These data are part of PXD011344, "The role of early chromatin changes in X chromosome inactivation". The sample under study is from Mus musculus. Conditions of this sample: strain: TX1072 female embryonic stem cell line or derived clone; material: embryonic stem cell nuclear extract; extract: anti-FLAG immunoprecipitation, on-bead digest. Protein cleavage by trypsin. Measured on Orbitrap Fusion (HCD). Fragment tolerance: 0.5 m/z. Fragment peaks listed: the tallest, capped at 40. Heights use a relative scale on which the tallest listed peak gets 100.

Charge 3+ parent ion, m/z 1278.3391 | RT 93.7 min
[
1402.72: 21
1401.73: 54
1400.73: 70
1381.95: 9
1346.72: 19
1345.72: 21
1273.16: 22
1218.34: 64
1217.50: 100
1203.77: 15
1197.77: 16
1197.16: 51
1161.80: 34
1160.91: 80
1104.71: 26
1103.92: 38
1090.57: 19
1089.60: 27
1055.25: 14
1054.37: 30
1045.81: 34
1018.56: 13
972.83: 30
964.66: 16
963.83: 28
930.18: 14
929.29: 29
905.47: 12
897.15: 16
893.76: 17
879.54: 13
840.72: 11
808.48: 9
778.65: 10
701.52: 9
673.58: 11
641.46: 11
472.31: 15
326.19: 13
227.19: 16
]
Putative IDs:
  LLVVTDPRADHQPLTEASYVNLPTIALCNTDSPLR, probability 99%
Modified residues: none
Chemical formula: C168H274N46O54S
Explained intensity: 56%
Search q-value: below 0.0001
Source protein: Small ribosomal subunit protein uS2 (Rpsa, P14206)
Protein positions: 121-155
Neutral mass: 3831.995 Da
Peak identities: b22++ at 1217.50, b21++ at 1160.91, y13+ at 1400.73, y13+ M+1 at 1401.73, b20++ at 1103.92, b18++ at 972.83, b19++ at 1054.37, b17++ at 929.29, b12+ at 1345.72, b12+ M+1 at 1346.72, b16++ at 893.76, b2+ at 227.19, y4+ at 472.31, b3+ at 326.19, y9+ at 1018.56, y8+ at 905.47, b12++ at 673.58, b6+ at 641.46, b14++ at 778.65